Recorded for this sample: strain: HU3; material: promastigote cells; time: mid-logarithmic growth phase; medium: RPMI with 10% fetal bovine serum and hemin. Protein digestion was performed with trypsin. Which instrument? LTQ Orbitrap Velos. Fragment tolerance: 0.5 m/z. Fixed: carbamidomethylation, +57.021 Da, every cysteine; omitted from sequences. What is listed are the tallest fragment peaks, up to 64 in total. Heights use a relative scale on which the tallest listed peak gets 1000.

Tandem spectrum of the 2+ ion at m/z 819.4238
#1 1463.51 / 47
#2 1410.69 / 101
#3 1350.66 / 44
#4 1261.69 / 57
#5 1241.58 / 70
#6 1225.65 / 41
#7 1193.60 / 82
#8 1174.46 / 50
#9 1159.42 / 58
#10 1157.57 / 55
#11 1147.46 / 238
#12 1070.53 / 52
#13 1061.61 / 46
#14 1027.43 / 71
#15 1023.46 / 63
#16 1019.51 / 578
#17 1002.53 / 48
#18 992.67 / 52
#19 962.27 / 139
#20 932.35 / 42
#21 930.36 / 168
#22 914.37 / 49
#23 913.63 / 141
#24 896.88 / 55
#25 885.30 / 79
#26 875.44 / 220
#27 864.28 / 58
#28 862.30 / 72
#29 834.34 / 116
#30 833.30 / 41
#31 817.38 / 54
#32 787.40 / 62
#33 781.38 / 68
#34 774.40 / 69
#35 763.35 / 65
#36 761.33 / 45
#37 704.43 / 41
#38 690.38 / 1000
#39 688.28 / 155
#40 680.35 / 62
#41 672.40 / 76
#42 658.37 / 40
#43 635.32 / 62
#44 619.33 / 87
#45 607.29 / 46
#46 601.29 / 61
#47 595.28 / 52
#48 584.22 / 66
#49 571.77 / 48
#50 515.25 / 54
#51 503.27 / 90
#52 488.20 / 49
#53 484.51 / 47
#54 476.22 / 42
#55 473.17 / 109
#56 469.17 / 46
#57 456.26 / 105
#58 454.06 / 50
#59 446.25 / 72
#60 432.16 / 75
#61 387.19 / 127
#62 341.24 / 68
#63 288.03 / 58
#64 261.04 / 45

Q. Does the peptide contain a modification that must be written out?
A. No reportable modification.

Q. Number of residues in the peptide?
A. Residues: 15.

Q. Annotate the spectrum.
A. y4+ (446.25) | y6+ +PF (690.38) | y8+ +AN (875.44) | y10+ +GS (1019.51) | y11+ +Q (1147.46) | b2+ +FL (261.04) | b5+ +TEQ (619.33) | b7+ +GS (763.35) | b8+ +A (834.34) | b13+ (1350.66) | y6-H2O+ (672.40) | y7-NH3+ (787.40) | y10-NH3+ (1002.53) | b4-H2O+ (473.17) | b5-H2O+ (601.29) | b6-H2O+ (658.37) | b8-NH3+ (817.38) | b9-H2O+ (930.36) | b10-H2O+ (1027.43) | b11-H2O+ (1174.46)

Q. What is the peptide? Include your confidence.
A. FLTEQGSANPFGTLR, 0.99

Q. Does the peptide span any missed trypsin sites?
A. No missed cleavages.

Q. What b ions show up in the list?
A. b2, b5, b7, b8 and b13.